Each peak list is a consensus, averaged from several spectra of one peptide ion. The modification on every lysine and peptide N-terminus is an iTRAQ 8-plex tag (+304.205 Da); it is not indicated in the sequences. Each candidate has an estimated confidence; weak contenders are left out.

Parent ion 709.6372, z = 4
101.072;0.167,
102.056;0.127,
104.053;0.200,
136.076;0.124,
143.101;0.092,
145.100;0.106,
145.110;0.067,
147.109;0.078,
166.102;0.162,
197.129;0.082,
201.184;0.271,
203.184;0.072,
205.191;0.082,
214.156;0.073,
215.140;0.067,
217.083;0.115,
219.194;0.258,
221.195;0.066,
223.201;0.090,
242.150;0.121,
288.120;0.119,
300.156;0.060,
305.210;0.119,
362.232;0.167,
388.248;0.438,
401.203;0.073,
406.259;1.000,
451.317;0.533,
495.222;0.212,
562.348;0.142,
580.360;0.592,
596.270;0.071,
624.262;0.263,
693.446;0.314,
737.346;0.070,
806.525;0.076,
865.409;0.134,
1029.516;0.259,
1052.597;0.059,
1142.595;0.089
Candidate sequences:
  TPPGAGDEIQLTDAIDMLIEK (90%)
Modifications: only the fixed ones
Formula: C110[13C]14H207N29[15N]2O41S
Calculated mass: 2834.5197 Da
Cleavages seen: 8 of 20
Source protein: UTP--glucose-1-phosphate uridylyltransferase (galU, P0AEP3)
Species: Escherichia coli
Ions assigned:
451.32: y1 +K
580.36: y2 +E
693.45: y3 +I
806.53: y4 +L
1052.60: y6 +DM
406.26: b1 +T
1029.52: b8
1142.60: b9 +I
562.35: y2-H2O
197.13: LT-H2O internal
214.16: IQ-CO internal
215.14: LT internal
217.08: TD internal
242.15: IQ internal
288.12: TDA internal
300.16: DAI internal
401.20: LTDA internal
495.22: PPGAGD internal
101.07: Q immonium
102.06: E immonium
104.05: M immonium
305.21: tag ion

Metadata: The sample analysed here came from Escherichia coli. MS/MS fragmentation: HCD.